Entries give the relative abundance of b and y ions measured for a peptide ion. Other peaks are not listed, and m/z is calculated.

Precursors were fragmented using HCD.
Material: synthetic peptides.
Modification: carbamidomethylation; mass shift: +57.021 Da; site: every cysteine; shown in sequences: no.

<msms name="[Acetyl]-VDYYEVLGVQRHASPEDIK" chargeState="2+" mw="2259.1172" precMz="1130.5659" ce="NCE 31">
<mz>147.113 257.113 260.197 375.224 420.177 504.266 583.240 601.319 640.341 668.852 688.351 712.282 725.394 751.375 759.388 774.928 786.894 811.351 830.410 839.450 896.447 920.981 924.435 943.458 981.456 1000.971 1002.513 1052.548 1057.513 1060.026 1080.525 1180.607 1279.675 1336.697 1364.684 1449.781 1501.743 1548.849 1572.781 1659.812 1677.892 1840.955 1885.908</mz>
<int>7 13 29 14 79 2 55 60 1 10 28 57 9 7 11 15 9 25 17 8 9 6 6 6 3 100 29 10 18 8 1 12 6 35 8 18 6 7 11 14 6 2 1</int>
<label>"y(1)" "b(2)" "y(2)" "y(3)" "b(3)" "y(4)" "b(4)" "y(5)" "y(11) 2+" "y(12) 2+" "y(6)" "b(5)" "y(13) 2+" "b(12) 2+" "y(7)" "y(14) 2+" "b(13) 2+" "b(6)" "b(14) 2+" "y(15) 2+" "y(8)" "y(16) 2+" "b(7)" "b(16) 2+" "b(8)" "b(17) 2+" "y(17) 2+" "y(9)" "b(18) 2+" "y(18) 2+" "b(9)" "y(10)" "y(11)" "y(12)" "b(11)" "y(13)" "b(12)" "y(14)" "b(13)" "b(14)" "y(15)" "y(16)" "b(16)"</label>
</msms>

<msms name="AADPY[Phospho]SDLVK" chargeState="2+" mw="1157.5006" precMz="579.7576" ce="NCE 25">
<mz>143.081 147.113 246.181 258.108 359.265 451.207 508.720 544.239 561.324 804.354 901.407 1016.434</mz>
<int>12 6 2 14 2 100 68 3 2 3 32 13</int>
<label>"b(2)" "y(1)" "y(2)" "b(3)" "y(3)" "y(7) 2+" "y(8) 2+" "y(9) 2+" "y(5)" "y(6)" "y(7)" "y(8)"</label>
</msms>

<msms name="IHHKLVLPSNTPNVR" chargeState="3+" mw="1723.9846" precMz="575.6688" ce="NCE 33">
<mz>175.119 243.145 251.150 258.656 315.198 364.732 388.209 421.274 442.733 485.283 499.275 516.304 586.331 629.388 700.374 728.457 737.928 787.406 841.541 884.458 997.543 1096.611 1209.695</mz>
<int>12 2 33 2 7 14 14 15 30 37 3 7 14 10 29 21 6 42 13 100 9 3 6</int>
<label>"y(1)" "y(4) 2+" "b(2)" "b(4) 2+" "b(5) 2+" "b(6) 2+" "b(3)" "b(7) 2+" "y(8) 2+" "y(4)" "y(9) 2+" "b(4)" "y(5)" "b(5)" "y(6)" "b(6)" "y(13) 2+" "y(7)" "b(7)" "y(8)" "y(9)" "y(10)" "y(11)"</label>
</msms>